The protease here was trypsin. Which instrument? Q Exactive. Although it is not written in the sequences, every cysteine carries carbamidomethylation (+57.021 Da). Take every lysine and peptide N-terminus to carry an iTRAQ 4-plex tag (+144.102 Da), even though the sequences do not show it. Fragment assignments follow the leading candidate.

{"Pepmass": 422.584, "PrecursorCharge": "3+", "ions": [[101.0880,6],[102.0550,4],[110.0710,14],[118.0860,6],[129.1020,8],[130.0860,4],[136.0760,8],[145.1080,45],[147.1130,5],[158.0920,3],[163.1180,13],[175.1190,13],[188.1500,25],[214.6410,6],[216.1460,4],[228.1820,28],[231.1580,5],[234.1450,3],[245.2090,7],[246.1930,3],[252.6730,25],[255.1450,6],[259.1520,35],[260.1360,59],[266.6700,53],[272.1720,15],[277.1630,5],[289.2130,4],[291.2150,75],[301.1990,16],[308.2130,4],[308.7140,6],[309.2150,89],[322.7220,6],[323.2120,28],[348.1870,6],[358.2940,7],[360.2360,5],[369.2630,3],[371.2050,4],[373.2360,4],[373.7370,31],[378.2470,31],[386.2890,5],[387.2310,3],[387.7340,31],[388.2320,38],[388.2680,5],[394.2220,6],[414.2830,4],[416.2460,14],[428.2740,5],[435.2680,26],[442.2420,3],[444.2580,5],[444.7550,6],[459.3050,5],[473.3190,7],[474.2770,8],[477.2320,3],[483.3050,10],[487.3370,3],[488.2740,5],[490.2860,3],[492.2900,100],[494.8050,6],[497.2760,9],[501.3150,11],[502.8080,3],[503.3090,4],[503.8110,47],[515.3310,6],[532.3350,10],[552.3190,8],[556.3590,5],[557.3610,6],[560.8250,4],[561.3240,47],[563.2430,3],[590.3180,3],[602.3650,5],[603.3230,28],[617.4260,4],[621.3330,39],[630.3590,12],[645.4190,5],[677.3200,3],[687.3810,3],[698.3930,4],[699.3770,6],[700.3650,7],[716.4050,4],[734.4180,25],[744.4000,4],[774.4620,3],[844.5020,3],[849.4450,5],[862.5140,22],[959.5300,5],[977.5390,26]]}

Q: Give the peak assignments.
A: 291.2150 y1 +K, 378.2470 y2 +S, 435.2680 y3 +G, 492.2900 y4 +G, 621.3330 y5 +E, 734.4180 y6 +L, 503.8110 y7^2 +K, 260.1360 b1 +D, 532.3350 b2 +K, 266.6700 b2^2, 645.4190 b3 +L, 323.2120 b3^2, 774.4620 b4 +E, 387.7340 b4^2, 416.2460 b5^2 +G, 444.7550 b6^2 +G, 488.2740 b7^2 +S, 360.2360 y2-18, 474.2770 y4-18, 603.3230 y5-18, 716.4050 y6-18, 494.8050 y7-18^2, 617.4260 a3, 358.2940 internal KL-28, 386.2890 internal KL, 515.3310 internal KLE, 102.0550 Imm-E, 145.1080 whole tag

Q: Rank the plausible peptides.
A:
- DKLEGGSK | 99%